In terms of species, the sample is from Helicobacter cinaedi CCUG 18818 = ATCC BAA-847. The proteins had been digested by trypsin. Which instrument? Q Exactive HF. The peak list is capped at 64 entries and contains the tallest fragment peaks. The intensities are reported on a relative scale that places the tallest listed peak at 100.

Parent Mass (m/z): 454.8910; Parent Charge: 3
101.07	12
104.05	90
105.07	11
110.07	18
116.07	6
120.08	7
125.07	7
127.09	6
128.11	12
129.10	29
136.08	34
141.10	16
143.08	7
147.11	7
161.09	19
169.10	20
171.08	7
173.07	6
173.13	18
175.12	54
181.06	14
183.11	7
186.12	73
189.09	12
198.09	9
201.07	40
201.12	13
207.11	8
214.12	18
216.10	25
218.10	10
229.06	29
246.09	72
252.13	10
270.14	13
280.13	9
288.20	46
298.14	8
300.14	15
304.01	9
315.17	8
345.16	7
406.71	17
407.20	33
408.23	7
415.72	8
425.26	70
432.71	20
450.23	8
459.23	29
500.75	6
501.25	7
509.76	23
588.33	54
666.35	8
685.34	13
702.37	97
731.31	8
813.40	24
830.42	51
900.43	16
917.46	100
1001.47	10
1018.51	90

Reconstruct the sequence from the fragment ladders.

Converting the precursor at m/z 454.8910 (3+) to neutral mass gives 1361.651 Da.

Here is the y series, read from the C-terminus and starting from water plus a proton (19.018):
y1 175.12: +156.10 = R
y2 288.20: +113.08 = L/I
y3 425.26: +137.06 = H
y4 588.33: +163.07 = Y
y5 702.37: +114.04 = N
y6 830.42: +128.05 = Q
y7 917.46: +87.04 = S
y8 1018.51: +101.05 = T
Delta (MH+ - last y): 344.15 = residues not identified by this step

b ladder, read from the N-terminal end, beginning with a proton (1.007):
b2 246.09: +245.08 = a gap consistent with M + N
b3 345.16: +99.07 = V

Result: <gap 245.08>VTSQNYHLR, incomplete where a mass is shown. Mass does not tell L from I, so L stands for either.

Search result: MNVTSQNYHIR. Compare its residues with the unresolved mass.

Gap 245.08 -> MN (245.083)
Total: 1361.651 Da calculated, 1361.651 Da from the precursor.

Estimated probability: 0.99
Annotated peaks:
y1 +R 175.12
y2 +I 288.20
y3 +H 425.26
y4 +Y 588.33
y5 +N 702.37
y6 +Q 830.42
y6++ 415.72
y7 +S 917.46
y7++ 459.23
y8 +T 1018.51
y8++ 509.76
b2 +MN 246.09
b3 +V 345.16
y3-NH3 408.23
y5-NH3 685.34
y6-NH3 813.40
y6-NH3++ 407.20
y7-NH3 900.43
y7-H2O++ 450.23
y8-NH3 1001.47
y8-H2O++ 500.75
y8-NH3++ 501.25
b2-NH3 229.06
a2 218.10
int. TS-CO 161.09
int. TS-H2O 171.08
int. VT-CO 173.13
int. VT-H2O 183.11
int. NV-CO 186.12
int. TS 189.09
int. SQ-H2O 198.09
int. VT 201.12
int. NV 214.12
int. SQ 216.10
int. NVT 315.17
imm(Q) 101.07
imm(M) 104.05
imm(H) 110.07
imm(Y) 136.08